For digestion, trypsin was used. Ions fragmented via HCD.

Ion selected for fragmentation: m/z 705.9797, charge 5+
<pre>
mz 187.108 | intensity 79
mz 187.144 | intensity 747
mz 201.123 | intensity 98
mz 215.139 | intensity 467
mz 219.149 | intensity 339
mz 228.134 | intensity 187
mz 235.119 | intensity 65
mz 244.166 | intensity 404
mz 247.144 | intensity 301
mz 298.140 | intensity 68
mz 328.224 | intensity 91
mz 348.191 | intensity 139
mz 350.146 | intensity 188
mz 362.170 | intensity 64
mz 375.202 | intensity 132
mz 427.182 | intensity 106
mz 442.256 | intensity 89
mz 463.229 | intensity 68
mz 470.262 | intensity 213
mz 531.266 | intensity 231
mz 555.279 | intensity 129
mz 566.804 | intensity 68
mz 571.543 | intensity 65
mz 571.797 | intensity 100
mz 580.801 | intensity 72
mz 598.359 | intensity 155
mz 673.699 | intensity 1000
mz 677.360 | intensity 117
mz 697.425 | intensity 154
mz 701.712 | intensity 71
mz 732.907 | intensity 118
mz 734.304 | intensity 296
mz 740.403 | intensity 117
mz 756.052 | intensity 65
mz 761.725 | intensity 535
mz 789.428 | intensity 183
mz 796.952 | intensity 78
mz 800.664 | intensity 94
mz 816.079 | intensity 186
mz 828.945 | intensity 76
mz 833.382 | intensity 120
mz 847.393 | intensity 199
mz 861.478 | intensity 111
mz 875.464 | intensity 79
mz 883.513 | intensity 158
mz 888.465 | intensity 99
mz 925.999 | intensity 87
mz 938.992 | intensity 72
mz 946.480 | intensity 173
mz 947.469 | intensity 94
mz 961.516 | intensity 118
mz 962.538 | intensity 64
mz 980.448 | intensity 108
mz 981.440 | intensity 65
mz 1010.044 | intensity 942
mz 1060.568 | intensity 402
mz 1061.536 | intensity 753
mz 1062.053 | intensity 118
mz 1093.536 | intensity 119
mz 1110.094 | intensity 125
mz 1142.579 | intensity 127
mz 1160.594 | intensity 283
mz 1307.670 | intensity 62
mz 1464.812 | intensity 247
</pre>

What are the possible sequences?
1) TLLPHDPTADVFVTPAEEKPIEIQ[+0.9840]WVKPEPK, 99%

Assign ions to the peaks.
187.108  y3^2
187.144  a2
201.123  internal VT
215.139  b2
219.149  internal VF-CO
235.119  internal PH
244.166  y2
247.144  internal VF
298.140  internal PAE
328.224  b3
348.191  internal FVT
350.146  internal PHD
362.170  internal DVF
427.182  internal PAEE
442.256  y7^2
463.229  internal LPHD
470.262  y4
531.266  b10^2
555.279  internal PAEEK
571.797  b11-H2O^2
580.801  b11^2
598.359  y5
673.699  y17^3
677.360  b6
697.425  y6
732.907  y12^2
740.403  y19^3
789.428  y20^3
796.952  y13^2
861.478  y14^2
875.464  b8
925.999  y15^2
961.516  y16^2
1010.044  y17^2
1060.568  y18^2
1061.536  b10
1110.094  y19^2
1142.579  b11-H2O
1160.594  b11
1307.670  b12
1464.812  y12

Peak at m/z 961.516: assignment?
The peak at m/z 961.516 is y16^2: the last 16 residues (AEEKPIEIQWVKPEPK), charge 2+.

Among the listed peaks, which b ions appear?
b2, b3, b6, b8, b10, b11 and b12.